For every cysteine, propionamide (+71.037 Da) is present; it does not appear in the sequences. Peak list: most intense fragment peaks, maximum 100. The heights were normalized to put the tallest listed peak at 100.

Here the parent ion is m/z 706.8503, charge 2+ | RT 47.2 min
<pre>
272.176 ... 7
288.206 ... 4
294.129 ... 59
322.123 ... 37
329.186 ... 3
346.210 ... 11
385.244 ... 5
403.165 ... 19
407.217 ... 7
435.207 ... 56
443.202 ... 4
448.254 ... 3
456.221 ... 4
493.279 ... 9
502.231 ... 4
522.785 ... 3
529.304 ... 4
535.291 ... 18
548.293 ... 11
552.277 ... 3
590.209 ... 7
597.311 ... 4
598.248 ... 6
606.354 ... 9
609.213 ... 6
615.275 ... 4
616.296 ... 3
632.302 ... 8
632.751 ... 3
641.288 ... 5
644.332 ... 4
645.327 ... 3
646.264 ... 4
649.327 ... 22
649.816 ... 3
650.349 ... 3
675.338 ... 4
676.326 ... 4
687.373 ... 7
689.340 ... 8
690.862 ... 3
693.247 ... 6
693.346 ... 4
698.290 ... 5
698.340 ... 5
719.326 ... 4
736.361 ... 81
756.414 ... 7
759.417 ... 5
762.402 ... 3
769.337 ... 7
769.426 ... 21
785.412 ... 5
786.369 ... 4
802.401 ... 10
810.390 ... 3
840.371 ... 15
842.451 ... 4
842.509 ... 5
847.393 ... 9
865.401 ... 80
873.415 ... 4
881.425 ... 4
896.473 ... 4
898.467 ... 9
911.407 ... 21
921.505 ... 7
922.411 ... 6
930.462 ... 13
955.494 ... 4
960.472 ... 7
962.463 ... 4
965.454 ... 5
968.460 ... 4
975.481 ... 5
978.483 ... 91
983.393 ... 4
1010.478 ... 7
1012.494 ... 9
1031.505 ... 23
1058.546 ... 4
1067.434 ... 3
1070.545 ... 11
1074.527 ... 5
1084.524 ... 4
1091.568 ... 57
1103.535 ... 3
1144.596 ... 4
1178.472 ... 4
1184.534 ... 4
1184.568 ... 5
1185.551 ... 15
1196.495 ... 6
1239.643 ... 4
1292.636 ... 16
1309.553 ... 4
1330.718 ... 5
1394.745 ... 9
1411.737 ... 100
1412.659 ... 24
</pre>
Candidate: CFLLESNSSSVR
P(correct): 0.99
Not ruled out: n/a
PTMs: only the fixed ones; Formula: C59H97N17O21S; Calculated mass: 1411.6766 Da; Error: +6.7 ppm; Explained intensity: 47%; Protein match: E3 ubiquitin-protein ligase UBR4 (UBR4, Q5T4S7); Residues: 3414-3425; Species: Homo sapiens; Neutral mass: 1411.686 Da
Peak identities: 294.129: a(2), 322.123: b(2), 407.217: a(3), 435.207: b(3), 448.254: y(4), 535.291: y(5), 548.293: b(4), 632.302: y(6)-NH3, 649.327: y(6), 698.340: precursor-NH3^2+, 719.326: y(7)-NH3, 736.361: y(7), 847.393: y(8)-H2O, 865.401: y(8), 960.472: y(9)-H2O, 965.454: b(8), 978.483: y(9), 1091.568: y(10)

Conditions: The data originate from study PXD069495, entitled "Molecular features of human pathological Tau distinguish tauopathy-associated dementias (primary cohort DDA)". Sample: Homo sapiens. The sample: material: cerebral cortex; clinical group: chronic traumatic encephalopathy; extract: sarkosyl-insoluble fraction. Cleaved with trypsin. The mass spectrometer used for acquisition was timsTOF Pro.